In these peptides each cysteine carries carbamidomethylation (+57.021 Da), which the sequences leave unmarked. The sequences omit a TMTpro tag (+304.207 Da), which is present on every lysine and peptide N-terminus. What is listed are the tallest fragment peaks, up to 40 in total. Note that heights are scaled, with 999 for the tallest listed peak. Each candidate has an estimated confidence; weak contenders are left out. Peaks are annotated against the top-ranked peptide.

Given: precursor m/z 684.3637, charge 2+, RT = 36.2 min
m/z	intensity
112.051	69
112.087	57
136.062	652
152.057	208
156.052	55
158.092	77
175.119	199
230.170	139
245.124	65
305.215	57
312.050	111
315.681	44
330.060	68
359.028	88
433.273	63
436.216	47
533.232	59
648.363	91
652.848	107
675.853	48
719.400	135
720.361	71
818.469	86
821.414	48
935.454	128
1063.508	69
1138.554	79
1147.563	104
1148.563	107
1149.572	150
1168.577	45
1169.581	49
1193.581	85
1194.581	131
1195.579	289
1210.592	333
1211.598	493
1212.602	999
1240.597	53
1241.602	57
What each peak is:
175.12	y1
436.22	y4
720.36	y7
821.41	y8
935.45	y9
433.27	b1
648.36	b3
719.40	b4
818.47	b5
158.09	y1-NH3
245.12	y2-NH3
533.23	y5-NH3
675.85	precursor-NH3(2+)
112.09	imm. R-NH3
305.22	cleaved tag
Interpretation: QNTAVNSSSR [99%]
Chemical formula: C48[13C]7H95N17[15N]2O21; Theoretical neutral mass: 1366.7125 Da; Precursor mass error: +0.2 ppm; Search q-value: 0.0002; From protein: Regulator of G-protein signaling 12 (RGS12, O14924); Residues: 1123-1132; Organism: Homo sapiens

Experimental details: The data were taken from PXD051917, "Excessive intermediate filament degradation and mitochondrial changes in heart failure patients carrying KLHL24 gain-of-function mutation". Source organism: Homo sapiens. Digestion: trypsin. Data were collected with HCD fragmentation on Orbitrap Exploris 480.